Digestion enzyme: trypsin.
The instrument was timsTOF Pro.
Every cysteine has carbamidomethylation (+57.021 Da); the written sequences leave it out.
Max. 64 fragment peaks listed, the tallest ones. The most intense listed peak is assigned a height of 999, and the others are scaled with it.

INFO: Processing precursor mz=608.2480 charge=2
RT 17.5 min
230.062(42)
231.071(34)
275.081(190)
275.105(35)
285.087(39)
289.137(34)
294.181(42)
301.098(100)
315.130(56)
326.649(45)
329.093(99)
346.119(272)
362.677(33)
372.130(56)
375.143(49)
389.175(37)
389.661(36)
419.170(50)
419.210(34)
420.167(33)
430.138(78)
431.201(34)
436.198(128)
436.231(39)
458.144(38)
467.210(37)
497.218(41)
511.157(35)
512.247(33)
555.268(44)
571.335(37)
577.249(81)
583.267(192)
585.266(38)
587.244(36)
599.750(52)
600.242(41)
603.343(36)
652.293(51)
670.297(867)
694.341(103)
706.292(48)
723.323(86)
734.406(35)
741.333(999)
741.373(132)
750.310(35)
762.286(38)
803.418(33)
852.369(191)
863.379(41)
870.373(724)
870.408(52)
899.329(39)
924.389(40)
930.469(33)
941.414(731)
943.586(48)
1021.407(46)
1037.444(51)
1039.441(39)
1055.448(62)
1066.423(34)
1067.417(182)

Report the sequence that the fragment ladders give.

The precursor sits at m/z 608.2480 with charge 2+, so the neutral mass is 1214.481 Da.

The y ions, taken from the C-terminus, build up from water plus a proton (19.018):
y(n) 436.198: +417.180 = a gap, not read here
y(n) 583.267: +147.069 = F
y(n) 670.297: +87.030 = S
y(n) 741.333: +71.036 = A
y(n) 870.373: +129.040 = E
y(n) 941.414: +71.041 = A
y(n) 1055.448: +114.034 = N
From the last y ion to the intact peptide (MH+): 160.04 = C(+57.02)

With a proton (1.007) as the starting point, the b ladder from the N-terminus reads:
b2 275.081: +274.074 = possibly C(+57.02) + N (order not shown)
b3 346.119: +71.038 = A

Partial sequence: CNAEASF{417.180}.

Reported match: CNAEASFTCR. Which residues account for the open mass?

Gap 417.180 -> TC(cam)R (417.179)
The whole peptide comes to 1214.481 Da, against 1214.481 measured.

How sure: confident
Explained peaks:
ion	m/z
b2	275.081
internal-NAE	315.130
y5-H2O++	326.649
b3-NH3	329.093
b3	346.119
y3-NH3	419.170
y3	436.198
y4	583.267
y5-H2O	652.293
y5	670.297
y6-H2O	723.323
y6	741.333
b7-H2O	762.286
y7-H2O	852.369
y7	870.373
y8-NH3	924.389
y8	941.414
y9-H2O	1037.444
y9	1055.448